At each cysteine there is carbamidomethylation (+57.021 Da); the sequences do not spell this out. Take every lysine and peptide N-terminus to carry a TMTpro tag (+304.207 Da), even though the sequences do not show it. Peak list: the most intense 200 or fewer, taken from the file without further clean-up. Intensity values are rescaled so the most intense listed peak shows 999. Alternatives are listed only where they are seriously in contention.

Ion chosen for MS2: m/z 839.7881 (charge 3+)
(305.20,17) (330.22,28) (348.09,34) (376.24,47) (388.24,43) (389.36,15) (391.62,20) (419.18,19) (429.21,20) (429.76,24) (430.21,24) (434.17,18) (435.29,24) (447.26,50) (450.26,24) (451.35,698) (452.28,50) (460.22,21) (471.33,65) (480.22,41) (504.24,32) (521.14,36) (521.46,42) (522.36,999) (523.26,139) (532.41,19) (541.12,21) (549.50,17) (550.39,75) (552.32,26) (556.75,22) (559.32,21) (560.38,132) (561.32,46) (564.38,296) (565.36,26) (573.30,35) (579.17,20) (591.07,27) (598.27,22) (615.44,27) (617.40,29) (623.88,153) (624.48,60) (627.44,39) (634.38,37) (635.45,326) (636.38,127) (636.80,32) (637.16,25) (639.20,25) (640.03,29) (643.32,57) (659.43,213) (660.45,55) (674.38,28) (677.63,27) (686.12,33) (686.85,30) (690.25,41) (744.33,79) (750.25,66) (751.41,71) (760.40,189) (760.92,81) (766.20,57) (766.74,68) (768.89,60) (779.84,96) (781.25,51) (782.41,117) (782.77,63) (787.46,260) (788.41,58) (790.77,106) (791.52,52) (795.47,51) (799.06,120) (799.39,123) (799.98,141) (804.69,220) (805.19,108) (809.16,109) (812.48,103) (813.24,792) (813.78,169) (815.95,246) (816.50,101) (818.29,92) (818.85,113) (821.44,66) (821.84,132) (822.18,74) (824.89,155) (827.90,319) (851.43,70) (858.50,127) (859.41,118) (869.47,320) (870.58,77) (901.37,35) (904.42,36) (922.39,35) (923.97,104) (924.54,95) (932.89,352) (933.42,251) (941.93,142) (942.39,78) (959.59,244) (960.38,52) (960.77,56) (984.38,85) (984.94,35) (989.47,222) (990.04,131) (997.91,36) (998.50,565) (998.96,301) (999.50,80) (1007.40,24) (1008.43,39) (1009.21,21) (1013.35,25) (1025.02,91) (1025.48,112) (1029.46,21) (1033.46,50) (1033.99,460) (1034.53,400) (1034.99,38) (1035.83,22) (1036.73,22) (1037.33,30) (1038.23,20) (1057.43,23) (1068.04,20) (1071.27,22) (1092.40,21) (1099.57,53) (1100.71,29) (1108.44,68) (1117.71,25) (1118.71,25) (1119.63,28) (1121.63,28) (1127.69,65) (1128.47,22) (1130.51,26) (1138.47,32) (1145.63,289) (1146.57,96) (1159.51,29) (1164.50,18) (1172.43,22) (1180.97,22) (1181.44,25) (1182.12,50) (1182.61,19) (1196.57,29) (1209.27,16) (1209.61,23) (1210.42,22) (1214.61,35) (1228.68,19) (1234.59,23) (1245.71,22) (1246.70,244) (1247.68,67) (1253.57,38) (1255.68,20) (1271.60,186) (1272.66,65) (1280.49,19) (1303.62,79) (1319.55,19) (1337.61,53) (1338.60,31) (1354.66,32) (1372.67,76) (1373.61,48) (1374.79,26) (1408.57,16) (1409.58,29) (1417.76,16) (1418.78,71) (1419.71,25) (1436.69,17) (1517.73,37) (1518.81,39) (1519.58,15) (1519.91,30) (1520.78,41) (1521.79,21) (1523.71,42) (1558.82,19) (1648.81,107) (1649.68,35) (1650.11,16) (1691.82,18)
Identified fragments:
376.24,b1
447.26,b2
451.35,y1
452.28,y1 iso1
522.36,y2
523.26,y2 iso1
560.38,b3
561.32,b3 iso1
623.88,b9(2+)
635.45,y3
659.43,b4
660.45,b4 iso1
686.85,y10(2+)
760.40,b12(2+)
779.84,y11(2+)
782.41,y4
787.46,b5
788.41,b5 iso1
815.95,b13-18(2+)
824.89,b13(2+)
858.50,b6
869.47,y5
870.58,y5 iso1
932.89,b15-18(2+)
941.93,b15(2+)
959.59,b7
989.47,b16-18(2+)
998.50,y6
998.96,b16(2+)
1025.02,b17-18(2+)
1033.99,b17(2+)
1099.57,y7
1100.71,y7 iso1
1127.69,b8-18
1145.63,b8
1146.57,b8 iso1
1196.57,y8-18
1214.61,y8
1246.70,b9
1247.68,b9 iso1
1271.60,y9
1272.66,y9 iso1
1372.67,y10
1373.61,y10 iso1
1418.78,b11
1419.71,b11 iso1
1558.82,y11
1648.81,b13
1649.68,b13 iso1
Proposed peptides:
* AALVQATWTGDTESM(+15.99)IAK (confidence 0.99)
PTMs: oxidation on M15
Precursor mass error: -0.7 ppm
Bond coverage: 17 of 17
Order not shown by the fragments: none

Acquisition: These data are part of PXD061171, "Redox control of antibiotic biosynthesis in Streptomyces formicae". Species sampled: Streptomyces formicae. Sample details: material: whole-cell biomass; medium: SFM agar; time: 5 days growth. Peptides were produced with trypsin as the protease. Instrument used: Orbitrap Eclipse. Fragmentation used: CID. MS2 resolution: low (0.5 m/z tolerance).